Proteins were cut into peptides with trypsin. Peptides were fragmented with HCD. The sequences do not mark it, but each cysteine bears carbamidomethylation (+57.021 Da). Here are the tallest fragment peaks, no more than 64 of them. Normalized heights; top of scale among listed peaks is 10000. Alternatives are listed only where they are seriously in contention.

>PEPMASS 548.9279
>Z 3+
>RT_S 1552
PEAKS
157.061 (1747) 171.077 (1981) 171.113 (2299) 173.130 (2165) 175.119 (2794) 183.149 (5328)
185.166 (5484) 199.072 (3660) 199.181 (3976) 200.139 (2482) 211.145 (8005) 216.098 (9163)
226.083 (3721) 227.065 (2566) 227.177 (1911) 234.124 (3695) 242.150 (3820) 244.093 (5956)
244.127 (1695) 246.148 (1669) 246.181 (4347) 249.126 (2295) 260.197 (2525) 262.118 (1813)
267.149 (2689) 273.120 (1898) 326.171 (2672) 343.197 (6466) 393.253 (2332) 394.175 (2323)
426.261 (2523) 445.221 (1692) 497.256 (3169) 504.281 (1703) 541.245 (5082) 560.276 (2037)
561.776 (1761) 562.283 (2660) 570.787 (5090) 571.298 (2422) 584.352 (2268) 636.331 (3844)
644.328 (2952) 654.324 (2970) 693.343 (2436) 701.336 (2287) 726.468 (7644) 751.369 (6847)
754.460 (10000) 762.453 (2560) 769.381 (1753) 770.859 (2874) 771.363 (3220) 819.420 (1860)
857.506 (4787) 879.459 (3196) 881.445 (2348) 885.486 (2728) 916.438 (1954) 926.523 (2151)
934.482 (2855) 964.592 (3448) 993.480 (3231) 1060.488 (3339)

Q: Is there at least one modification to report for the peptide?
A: No modification to report.

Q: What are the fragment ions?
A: 246.181 = y2 +VK, 393.253 = y3 +F, 636.331 = y5 +DQ, 751.369 = y6 +D, 879.459 = y7 +K, 497.256 = y8(2+) +N, 570.787 = y9(2+) +F, 644.328 = y10(2+) +F, 701.336 = y11(2+) +N, 244.093 = b2 +NE, 504.281 = y4-17, 561.776 = y9-18(2+), 562.283 = y9-17(2+), 226.083 = b2-18, 227.065 = b2-17, 216.098 = a2

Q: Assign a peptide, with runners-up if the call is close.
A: NENFFNKDDQFVK [almost certain, 99%]